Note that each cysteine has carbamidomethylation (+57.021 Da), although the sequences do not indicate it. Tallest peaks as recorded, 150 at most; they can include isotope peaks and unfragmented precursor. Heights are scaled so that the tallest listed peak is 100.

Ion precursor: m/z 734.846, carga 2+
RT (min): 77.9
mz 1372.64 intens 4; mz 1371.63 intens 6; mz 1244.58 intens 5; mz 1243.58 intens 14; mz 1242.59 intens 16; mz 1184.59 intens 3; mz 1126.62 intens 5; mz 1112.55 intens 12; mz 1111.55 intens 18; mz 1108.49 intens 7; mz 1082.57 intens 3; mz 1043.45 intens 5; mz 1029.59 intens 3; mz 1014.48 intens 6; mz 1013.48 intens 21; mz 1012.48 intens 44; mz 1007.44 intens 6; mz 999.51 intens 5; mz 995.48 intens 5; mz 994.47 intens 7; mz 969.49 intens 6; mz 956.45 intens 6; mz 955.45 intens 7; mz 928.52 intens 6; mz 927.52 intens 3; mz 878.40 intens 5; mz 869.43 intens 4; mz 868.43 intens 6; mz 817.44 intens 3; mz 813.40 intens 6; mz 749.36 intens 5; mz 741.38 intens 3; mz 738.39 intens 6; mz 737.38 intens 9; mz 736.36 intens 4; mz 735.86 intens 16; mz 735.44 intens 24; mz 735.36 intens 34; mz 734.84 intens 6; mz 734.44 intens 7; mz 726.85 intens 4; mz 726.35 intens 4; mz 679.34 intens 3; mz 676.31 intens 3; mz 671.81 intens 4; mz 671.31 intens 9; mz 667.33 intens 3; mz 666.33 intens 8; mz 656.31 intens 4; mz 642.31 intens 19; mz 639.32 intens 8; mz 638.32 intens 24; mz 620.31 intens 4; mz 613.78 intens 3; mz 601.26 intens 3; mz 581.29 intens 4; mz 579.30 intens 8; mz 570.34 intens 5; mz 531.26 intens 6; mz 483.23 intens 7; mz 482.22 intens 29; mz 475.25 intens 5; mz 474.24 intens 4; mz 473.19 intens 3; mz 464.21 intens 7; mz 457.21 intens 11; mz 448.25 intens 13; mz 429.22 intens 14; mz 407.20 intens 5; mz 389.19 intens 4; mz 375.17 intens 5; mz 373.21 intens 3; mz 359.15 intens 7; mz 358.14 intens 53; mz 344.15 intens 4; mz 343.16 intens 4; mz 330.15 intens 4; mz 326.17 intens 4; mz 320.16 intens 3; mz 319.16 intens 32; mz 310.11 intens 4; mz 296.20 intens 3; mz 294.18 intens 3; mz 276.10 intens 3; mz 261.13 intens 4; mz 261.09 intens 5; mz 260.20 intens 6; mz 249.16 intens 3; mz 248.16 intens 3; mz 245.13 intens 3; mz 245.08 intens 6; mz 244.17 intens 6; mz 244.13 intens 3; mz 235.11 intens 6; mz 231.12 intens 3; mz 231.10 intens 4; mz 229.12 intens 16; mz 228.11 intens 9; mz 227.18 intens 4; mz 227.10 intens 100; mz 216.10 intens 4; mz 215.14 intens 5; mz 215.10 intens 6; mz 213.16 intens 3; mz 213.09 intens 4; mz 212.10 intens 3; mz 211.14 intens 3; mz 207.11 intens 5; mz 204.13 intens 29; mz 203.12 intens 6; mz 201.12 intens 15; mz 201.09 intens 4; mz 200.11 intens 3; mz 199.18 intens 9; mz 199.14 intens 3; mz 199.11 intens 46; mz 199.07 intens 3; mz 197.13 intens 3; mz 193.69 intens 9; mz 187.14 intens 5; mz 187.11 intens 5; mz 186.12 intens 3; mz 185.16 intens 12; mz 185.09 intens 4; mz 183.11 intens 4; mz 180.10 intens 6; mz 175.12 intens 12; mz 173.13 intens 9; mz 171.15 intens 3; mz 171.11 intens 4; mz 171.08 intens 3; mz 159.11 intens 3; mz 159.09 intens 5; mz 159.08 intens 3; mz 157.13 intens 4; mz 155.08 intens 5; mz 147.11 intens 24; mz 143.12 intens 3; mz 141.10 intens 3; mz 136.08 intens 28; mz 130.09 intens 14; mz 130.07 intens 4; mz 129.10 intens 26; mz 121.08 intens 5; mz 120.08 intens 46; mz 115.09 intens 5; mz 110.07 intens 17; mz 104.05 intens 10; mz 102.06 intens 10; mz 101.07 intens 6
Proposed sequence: PEMVGSMVGVYN[+0.9840]GK 99%
Mods: deamidation on N12; Calculated mass: 1467.6738 Da; Protein: Small ribosomal subunit protein uS19 (RPS15, P62841); Protein's organism: Homo sapiens; Measured neutral mass: 1467.677 Da
Annotated peaks: y(1) at 147.11 | y(2) at 204.13 | y(3) at 319.16 | y(4) at 482.22 | y(5) at 581.29 | y(6) at 638.32 | y(7) at 737.38 | y(8) at 868.43 | y(9) at 955.45 | y(10) at 1012.48 | y(11) at 1111.55 | y(12) at 1242.59 | y(13) at 1371.63 | b(2) at 227.10 | b(3) at 358.14 | b(4) at 457.21 | b(6) at 601.26 | y(1)-H2O at 129.10 | y(1)-NH3 at 130.09 | y(2)-H2O at 186.12 | y(2)-NH3 at 187.11 | y(4)-H2O at 464.21 | y(10)-H2O at 994.47 | a(2) at 199.11 | a(3) at 330.15 | a(4) at 429.22 | precursor^2 at 734.84 | internal-MV-CO at 203.12 | internal-MV at 231.12 | internal-VGS at 244.13 | internal-EM at 261.09 | internal-GSM at 276.10 | internal-MVGS at 375.17 | immonium E at 102.06 | immonium M at 104.05 | immonium Y at 136.08 | a(2) 13C at 200.11 | b(2) 13C at 228.11 | y(3) 13C at 320.16 | b(3) 13C at 359.15 | y(4) 13C at 483.23 | y(6) 13C at 639.32 | y(7) 13C at 738.39 | y(8) 13C at 869.43 | y(9) 13C at 956.45 | y(10)-H2O 13C at 995.48 | y(10) 13C at 1013.48 | y(10) 13C2 at 1014.48 | y(11) 13C at 1112.55 | y(12) 13C at 1243.58 | y(12) 13C2 at 1244.58 | y(13) 13C at 1372.64

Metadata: Sampled organism(s): Homo sapiens. Sample details: material: saliva; clinical group: healthy; fraction: 8. Dissociation method: HCD.